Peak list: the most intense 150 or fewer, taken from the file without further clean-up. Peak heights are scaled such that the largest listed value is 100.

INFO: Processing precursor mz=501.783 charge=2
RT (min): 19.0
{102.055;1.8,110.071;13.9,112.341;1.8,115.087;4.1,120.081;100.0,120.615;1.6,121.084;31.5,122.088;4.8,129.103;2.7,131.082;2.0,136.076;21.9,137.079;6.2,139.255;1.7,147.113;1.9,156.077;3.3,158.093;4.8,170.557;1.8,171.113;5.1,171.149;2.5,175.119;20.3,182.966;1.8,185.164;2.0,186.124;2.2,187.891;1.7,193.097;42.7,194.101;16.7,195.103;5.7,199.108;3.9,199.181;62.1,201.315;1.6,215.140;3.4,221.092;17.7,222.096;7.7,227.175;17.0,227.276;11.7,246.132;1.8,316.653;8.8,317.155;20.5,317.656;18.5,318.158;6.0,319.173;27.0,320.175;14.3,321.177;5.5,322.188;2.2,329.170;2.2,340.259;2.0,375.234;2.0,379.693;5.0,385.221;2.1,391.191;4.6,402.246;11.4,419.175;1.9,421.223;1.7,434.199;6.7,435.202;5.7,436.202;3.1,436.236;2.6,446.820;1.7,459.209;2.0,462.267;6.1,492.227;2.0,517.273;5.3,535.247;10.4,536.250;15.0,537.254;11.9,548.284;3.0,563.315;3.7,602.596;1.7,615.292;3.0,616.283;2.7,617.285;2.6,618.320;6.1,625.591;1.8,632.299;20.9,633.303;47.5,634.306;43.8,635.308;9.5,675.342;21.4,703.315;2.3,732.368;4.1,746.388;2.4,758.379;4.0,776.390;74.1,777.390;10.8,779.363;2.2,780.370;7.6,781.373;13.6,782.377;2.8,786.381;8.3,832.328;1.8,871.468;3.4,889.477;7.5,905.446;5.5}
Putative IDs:
1) LLTGTDNIR (prob. 0.99)
Elemental formula: C42H75N13O15
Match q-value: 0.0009
Neutral mass: 1001.551 Da
Order not shown by the fragments: N7-I8
Assigned peaks: y7 = 776.390, a2 = 199.181, y6 = 675.342, y1 = 175.119, b2 = 227.175, y3 = 402.246, y7 isotope = 777.390, y8 = 889.477, y5 = 618.320, y4 = 517.273, y7-H2O++ = 379.693, y1-NH3 = 158.093, y7-H2O = 758.379, y8-H2O = 871.468, y8-H2O++ = 436.236, y6-H2O++ = 329.170, y3-NH3 = 385.221

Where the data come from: Protein cleavage by trypsin. The spectra were recorded with HCD fragmentation.